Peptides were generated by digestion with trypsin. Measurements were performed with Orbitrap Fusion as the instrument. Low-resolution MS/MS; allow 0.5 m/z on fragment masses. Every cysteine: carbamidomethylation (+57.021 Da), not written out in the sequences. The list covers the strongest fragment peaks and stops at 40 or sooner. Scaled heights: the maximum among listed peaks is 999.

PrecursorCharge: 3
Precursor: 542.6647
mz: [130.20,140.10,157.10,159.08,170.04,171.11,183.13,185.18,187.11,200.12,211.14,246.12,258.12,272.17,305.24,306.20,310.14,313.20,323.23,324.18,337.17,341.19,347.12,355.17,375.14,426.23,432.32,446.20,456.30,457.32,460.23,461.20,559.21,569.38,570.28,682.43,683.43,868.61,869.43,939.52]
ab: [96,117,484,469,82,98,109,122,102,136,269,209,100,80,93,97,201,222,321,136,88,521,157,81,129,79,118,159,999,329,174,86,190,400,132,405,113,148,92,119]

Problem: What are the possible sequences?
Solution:
- IAQFVQAWLLPLVK 99%

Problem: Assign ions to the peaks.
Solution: 157.10 a2; 159.08 W immonium; 185.18 b2; 246.12 y2; 313.20 b3; 341.19 y3-18; 456.30 y4; 457.32 y4 M+1; 460.23 b4; 559.21 b5; 569.38 y5; 570.28 y5 M+1; 682.43 y6; 683.43 y6 M+1; 868.61 y7; 869.43 y7 M+1; 939.52 y8